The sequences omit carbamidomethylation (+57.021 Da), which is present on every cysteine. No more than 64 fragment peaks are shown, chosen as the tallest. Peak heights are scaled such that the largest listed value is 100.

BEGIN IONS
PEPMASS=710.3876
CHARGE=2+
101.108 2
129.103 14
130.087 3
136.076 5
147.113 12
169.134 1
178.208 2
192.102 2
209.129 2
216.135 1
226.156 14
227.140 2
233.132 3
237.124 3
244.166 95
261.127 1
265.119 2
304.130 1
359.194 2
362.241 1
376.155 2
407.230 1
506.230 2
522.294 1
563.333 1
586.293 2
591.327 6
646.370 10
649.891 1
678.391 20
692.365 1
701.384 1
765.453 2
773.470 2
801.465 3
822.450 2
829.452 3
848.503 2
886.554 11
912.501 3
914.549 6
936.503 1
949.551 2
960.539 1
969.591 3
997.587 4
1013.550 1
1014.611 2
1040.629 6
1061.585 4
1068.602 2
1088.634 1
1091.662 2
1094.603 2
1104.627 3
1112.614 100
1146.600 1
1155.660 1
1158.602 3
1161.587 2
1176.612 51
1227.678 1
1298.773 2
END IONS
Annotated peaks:
147.11  y1+
244.17  y2+
359.19  y3+
506.23  y4+
829.45  y7+
1155.66  y10+
265.12  b2+
591.33  b5+
801.47  b7+
914.55  b8+
1061.59  b9+
1176.61  b10+
129.10  y1-H2O+
130.09  y1-NH3+
226.16  y2-H2O+
227.14  y2-NH3+
765.45  y7-CH4SO+
1091.66  y10-CH4SO+
304.13  b3-H2O+
997.59  b9-CH4SO+
522.29  b9-H2O++
1112.61  b10-CH4SO+
1158.60  b10-H2O+
237.12  a2+
563.33  a5+
773.47  a7+
886.55  a8+
678.39  precursor-CH4SO++
701.38  precursor-H2O++
233.13  int. IM[Oxidation]-CO
261.13  int. IM[Oxidation]
376.16  int. IM[Oxidation]D
586.29  int. PLIM[Oxidation]D
101.11  K immonium
136.08  Y immonium
Proposed sequence: YTGIRPLIM[Oxidation]DPK
Certainty: 99%
Monoisotopic mass: 1418.7592 Da | Error: +1.0 ppm | Intensity explained: 87% | Bonds covered: 7 of 11 | Stretches of unproven order: Y1-T2, G3-R5, P6-L7

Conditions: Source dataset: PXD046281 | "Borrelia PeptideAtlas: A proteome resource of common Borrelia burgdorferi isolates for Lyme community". The sample originates from Borreliella burgdorferi. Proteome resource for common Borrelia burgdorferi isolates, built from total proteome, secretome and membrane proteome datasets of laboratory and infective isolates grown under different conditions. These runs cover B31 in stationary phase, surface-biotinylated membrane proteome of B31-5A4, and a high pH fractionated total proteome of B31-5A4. Conditions of this sample: run type: fraction series; strain: B31-5A4; extract: total proteome, high pH reversed-phase fractionation; fraction: fraction 13.